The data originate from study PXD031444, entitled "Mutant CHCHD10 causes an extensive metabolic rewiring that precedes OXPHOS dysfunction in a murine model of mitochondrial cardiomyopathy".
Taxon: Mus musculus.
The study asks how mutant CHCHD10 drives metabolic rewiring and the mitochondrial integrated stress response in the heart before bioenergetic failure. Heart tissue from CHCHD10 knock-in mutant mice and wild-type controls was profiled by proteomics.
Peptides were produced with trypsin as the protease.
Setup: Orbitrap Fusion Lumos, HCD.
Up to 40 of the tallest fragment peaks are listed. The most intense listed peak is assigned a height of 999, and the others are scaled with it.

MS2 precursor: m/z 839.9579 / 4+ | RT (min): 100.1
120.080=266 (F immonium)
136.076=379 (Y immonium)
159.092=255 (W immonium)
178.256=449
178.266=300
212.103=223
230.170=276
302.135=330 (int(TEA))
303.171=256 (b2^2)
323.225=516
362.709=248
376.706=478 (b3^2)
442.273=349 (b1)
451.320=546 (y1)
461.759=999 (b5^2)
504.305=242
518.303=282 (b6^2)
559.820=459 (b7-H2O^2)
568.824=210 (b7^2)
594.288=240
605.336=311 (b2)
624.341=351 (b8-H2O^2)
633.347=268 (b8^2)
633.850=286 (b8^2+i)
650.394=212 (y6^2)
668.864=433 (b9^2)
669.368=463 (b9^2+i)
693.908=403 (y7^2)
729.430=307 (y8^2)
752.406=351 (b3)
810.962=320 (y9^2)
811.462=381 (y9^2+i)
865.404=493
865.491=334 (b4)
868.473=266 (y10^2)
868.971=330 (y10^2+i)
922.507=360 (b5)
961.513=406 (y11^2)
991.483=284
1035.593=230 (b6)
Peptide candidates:
- [TMTpro]-HYFIGITEAVWDYASGTEEK[TMTpro]K[TMTpro]	99%
Modifications: a TMTpro tag on the N-terminus, a TMTpro tag on K20 and a TMTpro tag on K21
Elemental formula: C137[13C]21H237N29[15N]6O44
Monoisotopic mass: 3355.7910 Da
Bonds covered: 16 of 20
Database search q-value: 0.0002
From protein: Ceruloplasmin (Cp, Q61147)
Location: 23-43
Organism: Mus musculus